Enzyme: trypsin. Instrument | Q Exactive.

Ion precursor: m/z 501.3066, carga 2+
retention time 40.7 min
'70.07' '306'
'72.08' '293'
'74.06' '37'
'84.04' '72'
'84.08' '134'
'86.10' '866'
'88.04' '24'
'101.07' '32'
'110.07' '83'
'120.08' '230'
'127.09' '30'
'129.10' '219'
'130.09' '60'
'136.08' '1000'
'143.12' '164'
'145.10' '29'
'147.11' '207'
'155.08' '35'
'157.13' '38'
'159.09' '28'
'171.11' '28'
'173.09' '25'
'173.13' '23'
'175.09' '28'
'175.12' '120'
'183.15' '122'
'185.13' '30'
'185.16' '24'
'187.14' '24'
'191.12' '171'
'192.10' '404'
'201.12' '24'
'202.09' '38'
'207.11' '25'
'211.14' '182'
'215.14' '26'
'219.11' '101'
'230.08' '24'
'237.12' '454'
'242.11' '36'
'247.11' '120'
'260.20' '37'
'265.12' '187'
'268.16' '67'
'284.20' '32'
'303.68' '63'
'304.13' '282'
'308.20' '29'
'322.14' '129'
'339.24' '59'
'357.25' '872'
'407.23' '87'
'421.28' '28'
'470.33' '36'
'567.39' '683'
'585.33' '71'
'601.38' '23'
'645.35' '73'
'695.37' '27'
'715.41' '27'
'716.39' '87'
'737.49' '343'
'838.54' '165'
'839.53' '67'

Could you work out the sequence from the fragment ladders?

Precursor m/z 501.3066, charge 2+, neutral mass 1000.599 Da.

The y ladder begins at 19.018 (water plus a proton) and is read from the C-terminus:
y1 147.11: +128.09 = K
y2 260.20: +113.09 = L/I
y3 357.25: +97.05 = P
y4 470.33: +113.08 = L/I
y5 567.39: +97.06 = P
y7 737.49: +170.10 = tentatively A + V, or G + L/I, order unknown
y8 838.54: +101.05 = T
From: last y ion; to: whole peptide (MH+); difference: 163.07 = Y

b ladder as read from the N-terminus, with a proton (1.007) as the base:
b2 265.12: +264.11 = tentatively T + Y, order unknown
b3 322.14: +57.02 = G

From b 322.14, y 567.39 and the neutral mass: 113.08 = L/I

The sequence assigned to this spectrum is YTGIPLPLK, and its computed mass is 1000.596 Da. The mass differences alone cannot distinguish L from I.

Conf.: confident, 99%
Labelled peaks: 70.07 is immonium P | 74.06 is immonium T | 84.08 is immonium K-NH3 | 86.10 is immonium L/I | 129.10 is y1-H2O | 130.09 is y1-NH3 | 136.08 is immonium Y | 143.12 is internal GI-CO | 147.11 is y1 | 171.11 is internal GI | 183.15 is internal IP-CO | 211.14 is internal IP | 237.12 is a2 | 247.11 is b2-H2O | 260.20 is y2 | 265.12 is b2 | 268.16 is internal GIP | 284.20 is y5 2+ | 304.13 is b3-H2O | 308.20 is internal PLP | 322.14 is b3 | 339.24 is y3-H2O | 357.25 is y3 | 421.28 is internal IPLP | 470.33 is y4 | 567.39 is y5 | 737.49 is y7 | 838.54 is y8